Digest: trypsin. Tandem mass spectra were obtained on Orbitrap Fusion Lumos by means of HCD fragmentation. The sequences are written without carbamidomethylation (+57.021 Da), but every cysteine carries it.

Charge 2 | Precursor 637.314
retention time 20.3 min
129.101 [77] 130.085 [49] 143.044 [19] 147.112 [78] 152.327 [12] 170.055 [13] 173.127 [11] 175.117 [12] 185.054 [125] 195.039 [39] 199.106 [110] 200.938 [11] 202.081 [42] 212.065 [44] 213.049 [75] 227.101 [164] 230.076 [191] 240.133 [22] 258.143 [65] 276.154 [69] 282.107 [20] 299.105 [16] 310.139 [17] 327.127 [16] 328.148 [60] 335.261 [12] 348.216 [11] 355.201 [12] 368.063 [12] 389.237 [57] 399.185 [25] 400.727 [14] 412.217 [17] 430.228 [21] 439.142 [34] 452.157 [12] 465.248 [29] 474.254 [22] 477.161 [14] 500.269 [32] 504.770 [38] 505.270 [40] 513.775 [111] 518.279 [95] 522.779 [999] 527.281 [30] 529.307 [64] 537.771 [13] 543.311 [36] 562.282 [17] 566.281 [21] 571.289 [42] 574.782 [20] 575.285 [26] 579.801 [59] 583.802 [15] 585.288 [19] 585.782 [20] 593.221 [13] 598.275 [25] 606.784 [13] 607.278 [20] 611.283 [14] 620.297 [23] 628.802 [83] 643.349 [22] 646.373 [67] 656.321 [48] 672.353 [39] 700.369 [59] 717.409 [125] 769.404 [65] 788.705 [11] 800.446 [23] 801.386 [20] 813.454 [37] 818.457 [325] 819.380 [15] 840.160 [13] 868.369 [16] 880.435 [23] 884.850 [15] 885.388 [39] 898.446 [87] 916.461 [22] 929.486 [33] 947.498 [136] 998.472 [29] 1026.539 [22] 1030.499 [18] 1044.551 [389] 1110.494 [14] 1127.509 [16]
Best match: DNPETAKEIEK
Confidence: secure
Formula: C53H88N14O22
Share of listed intensity explained: 76%
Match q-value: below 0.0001
Measured neutral mass: 1272.613 Da
Order taken from the database: none
Labelled peaks:
- 129.101: y1-H2O
- 130.085: y1-NH3
- 147.112: y1
- 199.106: int(PE-CO)
- 202.081: a2
- 212.065: b2-H2O
- 213.049: b2-NH3
- 227.101: int(PE)
- 230.076: b2
- 258.143: y2-H2O
- 276.154: y2
- 310.139: int(PET-H2O)
- 327.127: b3
- 328.148: int(PET)
- 389.237: y3
- 399.185: int(PETA)
- 400.727: y7-H2O^2
- 430.228: int(ETAK)
- 439.142: b4-NH3
- 465.248: y8-H2O^2
- 474.254: y8^2
- 500.269: y4-H2O
- 513.775: y9-H2O^2
- 518.279: y4
- 522.779: y9^2
- 527.281: int(PETAK)
- 571.289: y10-NH3^2
- 579.801: y10^2
- 628.802: prec-NH3^2
- 646.373: y5
- 656.321: int(PETAKE)
- 717.409: y6
- 800.446: y7-H2O
- 818.457: y7
- 868.369: b8-NH3
- 885.388: b8
- 929.486: y8-H2O
- 947.498: y8
- 998.472: b9
- 1026.539: y9-H2O
- 1044.551: y9
- 1110.494: b10-NH3
- 1127.509: b10